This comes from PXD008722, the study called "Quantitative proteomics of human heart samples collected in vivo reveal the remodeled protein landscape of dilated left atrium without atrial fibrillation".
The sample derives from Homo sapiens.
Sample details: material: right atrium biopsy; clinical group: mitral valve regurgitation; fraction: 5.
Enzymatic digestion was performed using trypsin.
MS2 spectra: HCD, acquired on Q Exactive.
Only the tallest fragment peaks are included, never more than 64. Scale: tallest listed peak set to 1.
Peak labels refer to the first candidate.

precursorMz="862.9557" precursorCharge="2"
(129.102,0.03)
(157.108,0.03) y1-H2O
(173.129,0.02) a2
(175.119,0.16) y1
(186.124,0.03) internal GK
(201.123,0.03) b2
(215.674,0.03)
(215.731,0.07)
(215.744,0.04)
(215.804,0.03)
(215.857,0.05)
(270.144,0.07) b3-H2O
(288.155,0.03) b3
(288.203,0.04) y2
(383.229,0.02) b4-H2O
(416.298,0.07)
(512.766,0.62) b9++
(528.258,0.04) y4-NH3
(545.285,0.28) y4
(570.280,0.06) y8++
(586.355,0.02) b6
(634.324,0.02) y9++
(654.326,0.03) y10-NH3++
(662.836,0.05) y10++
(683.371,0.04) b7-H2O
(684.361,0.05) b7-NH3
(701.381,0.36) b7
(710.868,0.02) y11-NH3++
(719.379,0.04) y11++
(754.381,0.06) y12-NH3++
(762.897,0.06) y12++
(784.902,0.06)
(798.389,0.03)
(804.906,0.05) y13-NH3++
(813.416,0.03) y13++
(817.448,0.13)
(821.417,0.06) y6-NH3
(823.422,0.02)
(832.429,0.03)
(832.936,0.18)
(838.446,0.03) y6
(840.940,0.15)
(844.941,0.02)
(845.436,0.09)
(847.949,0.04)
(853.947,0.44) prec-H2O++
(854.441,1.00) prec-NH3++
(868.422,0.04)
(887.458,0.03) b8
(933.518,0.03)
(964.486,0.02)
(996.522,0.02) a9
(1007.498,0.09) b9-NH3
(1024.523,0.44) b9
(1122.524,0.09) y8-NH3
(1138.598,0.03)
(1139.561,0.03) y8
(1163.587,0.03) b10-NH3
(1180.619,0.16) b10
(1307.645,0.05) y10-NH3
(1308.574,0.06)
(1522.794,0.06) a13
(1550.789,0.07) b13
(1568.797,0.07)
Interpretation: VTSLGKDWHRPC[Carbamidomethyl]LR, 99%
PTMs: carbamidomethylation on C12 | Elemental formula: C75H121N25O20S | Calculated monoisotopic mass: 1723.8940 Da | Error: +1.6 ppm | Matched intensity: 79% | Backbone bonds with an ion: 12 of 13 | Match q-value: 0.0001 | Protein match: Cysteine-rich protein 2 (CRIP2, P52943) | Neutral mass: 1723.897 Da